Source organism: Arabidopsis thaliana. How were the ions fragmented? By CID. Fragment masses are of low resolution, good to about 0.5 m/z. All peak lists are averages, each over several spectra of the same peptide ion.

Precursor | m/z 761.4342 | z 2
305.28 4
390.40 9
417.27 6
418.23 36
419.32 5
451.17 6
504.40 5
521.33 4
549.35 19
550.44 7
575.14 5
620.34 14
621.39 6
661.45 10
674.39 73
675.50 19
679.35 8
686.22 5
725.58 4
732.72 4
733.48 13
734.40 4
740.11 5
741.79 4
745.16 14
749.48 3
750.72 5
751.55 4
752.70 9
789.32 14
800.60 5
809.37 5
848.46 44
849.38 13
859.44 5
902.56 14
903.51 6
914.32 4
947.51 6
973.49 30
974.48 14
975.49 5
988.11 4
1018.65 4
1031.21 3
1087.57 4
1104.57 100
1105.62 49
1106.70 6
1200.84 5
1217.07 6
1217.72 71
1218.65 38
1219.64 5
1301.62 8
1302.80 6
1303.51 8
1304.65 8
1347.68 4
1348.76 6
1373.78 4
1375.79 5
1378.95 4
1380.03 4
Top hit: (+304.21)-IMAIDVASLER
Confidence: 99%
Close rivals: n/a
Mods: an iTRAQ 8-plex tag on the N-terminus
Elemental formula: C59[13C]7H116N17[15N]O20S
Monoisotopic mass: 1520.8539 Da
Cleavages seen: 9 of 10
Source protein: Polyribonucleotide nucleotidyltransferase 1, chloroplastic (PNP1, Q8GZQ3)
Location: 737-747
Residues whose order the peaks leave open: L9-E10
Ion assignments:
390.40,a1
417.27,y3
418.23,b1
419.32,b1 M+1
504.40,y4
521.33,a2
549.35,b2
550.44,b2 M+1
620.34,b3
621.39,b3 M+1
674.39,y6
675.50,y6 M+1
733.48,b4
734.40,b4 M+1
752.70,parent-H2O²⁺
789.32,y7
848.46,b5
849.38,b5 M+1
902.56,y8
903.51,y8 M+1
947.51,b6
973.49,y9
974.48,y9 M+1
1018.65,b7
1104.57,y10
1347.68,b10